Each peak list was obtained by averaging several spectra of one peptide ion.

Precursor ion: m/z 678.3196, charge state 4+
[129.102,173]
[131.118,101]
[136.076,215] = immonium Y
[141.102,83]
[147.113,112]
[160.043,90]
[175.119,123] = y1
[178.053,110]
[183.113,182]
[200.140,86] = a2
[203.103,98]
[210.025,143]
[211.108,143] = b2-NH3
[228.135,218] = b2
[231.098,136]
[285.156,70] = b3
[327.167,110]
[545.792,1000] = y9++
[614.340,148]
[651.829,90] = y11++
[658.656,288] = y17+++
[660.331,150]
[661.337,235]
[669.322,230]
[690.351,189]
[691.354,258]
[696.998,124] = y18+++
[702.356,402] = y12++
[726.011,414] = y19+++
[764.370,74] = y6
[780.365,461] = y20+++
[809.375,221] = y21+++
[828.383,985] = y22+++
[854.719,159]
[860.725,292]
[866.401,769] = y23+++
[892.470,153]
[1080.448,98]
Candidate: INGSYSDQGNRDTPDGRLPNTNYR 99%
Share of listed intensity explained: 64%; Bonds covered: 12 of 23; Residues whose order the peaks leave open: Q8-D12, P14-D15, G16-L18, P19-Y23

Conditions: Sample source (organism): Escherichia coli. Fragmentation type: HCD.